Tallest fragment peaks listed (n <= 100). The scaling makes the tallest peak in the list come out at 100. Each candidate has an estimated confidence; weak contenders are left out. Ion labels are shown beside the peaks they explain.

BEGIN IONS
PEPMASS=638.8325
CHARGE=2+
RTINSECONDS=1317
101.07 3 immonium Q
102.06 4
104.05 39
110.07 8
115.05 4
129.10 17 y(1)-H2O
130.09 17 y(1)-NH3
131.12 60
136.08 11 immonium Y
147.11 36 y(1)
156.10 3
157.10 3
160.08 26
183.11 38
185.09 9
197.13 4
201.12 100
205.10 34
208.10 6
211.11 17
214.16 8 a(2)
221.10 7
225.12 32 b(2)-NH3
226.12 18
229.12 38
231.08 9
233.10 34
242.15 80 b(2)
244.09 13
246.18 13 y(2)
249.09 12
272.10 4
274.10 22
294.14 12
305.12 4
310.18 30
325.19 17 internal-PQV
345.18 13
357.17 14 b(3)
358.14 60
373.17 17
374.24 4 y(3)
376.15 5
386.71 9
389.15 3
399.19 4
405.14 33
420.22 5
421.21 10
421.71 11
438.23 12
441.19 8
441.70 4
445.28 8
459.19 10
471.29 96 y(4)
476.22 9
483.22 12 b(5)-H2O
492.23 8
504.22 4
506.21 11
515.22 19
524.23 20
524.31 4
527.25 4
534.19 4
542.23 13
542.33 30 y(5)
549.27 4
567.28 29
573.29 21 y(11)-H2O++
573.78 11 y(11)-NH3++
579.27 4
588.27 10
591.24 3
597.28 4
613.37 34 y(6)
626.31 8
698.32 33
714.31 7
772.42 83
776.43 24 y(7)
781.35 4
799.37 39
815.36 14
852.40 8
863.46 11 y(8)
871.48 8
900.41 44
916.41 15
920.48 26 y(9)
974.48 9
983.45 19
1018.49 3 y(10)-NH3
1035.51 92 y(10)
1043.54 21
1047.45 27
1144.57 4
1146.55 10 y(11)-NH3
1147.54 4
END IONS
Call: LQDGSYAAPQVK, 99%
Molecular formula: C56H89N15O19
Error: +3.5 ppm
Explained intensity: 33%
Cleavages seen: 10 of 11
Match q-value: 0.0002
From protein: 10 kDa heat shock protein, mitochondrial (PSYICH_LOCUS6026, A0A9P0CV72)
Position in protein: 54-65
Protein's organism: Psylliodes chrysocephalus
Observed mass: 1275.650 Da
Probably mixed in: EVM[Oxidation]TTMEQYK/2 at m/z 638.28, with b(2) 229.12, y(2) 310.18, b(3) 376.15, y(3) 438.23, y(4) 567.28, y(5) 698.32, y(6) 799.37, y(7) 900.41, y(8) 1047.45

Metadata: The sample under study is from Psylliodes chrysocephalus. Experimental condition: material: whole body, adult females (pool of 4). The proteins were cleaved with trypsin. Mass spectrometer Q Exactive, fragmentation HCD.